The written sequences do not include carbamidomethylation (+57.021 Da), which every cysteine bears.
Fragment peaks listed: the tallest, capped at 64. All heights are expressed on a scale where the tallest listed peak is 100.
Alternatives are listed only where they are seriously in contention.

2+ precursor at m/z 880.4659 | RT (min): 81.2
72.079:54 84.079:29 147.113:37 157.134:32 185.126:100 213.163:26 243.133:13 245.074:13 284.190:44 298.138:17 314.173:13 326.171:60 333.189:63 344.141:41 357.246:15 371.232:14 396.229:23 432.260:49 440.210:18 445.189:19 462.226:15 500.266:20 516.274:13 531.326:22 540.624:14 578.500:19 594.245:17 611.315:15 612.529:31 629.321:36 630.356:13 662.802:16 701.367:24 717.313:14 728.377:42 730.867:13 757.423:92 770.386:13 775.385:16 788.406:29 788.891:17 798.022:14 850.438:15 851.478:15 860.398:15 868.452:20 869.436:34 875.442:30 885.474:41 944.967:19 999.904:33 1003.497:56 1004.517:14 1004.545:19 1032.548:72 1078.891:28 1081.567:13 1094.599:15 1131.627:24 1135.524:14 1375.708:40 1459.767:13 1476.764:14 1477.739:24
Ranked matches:
1. ALVTDEVFQPEVVWK (confidence 98%)
Theoretical neutral mass: 1758.9192 Da | Precursor mass error: -1.1 ppm | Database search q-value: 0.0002 | Protein: 2-isopropylmalate synthase (L484_024708, W9R4M5) | Order taken from the database: A1-L2, P10-E11
Peak assignments:
147.113: y1
333.189: y2
432.260: y3
531.326: y4
757.423: y6
885.474: y7
1032.548: y8
1131.627: y9
1375.708: y11
1476.764: y12
788.406: y13(2+)
185.126: b2
500.266: b5
629.321: b6
728.377: b7
875.442: b8
1003.497: b9
868.452: y7-NH3
611.315: b6-H2O
157.134: a2
245.074: DE internal
326.171: PEV internal
445.189: VTDE internal
72.079: imm(V)

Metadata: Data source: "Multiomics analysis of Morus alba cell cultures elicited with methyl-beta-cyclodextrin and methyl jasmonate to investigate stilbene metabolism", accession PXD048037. The biological material was derived from Morus alba. Experimental condition: material: suspension culture cells; extract: total protein, phenol extraction, tryptic digest; time: 72 h. Enzymatic digestion was performed using trypsin. Spectra from 6550 iFunnel Q-TOF LC/MS, fragmentation method CID.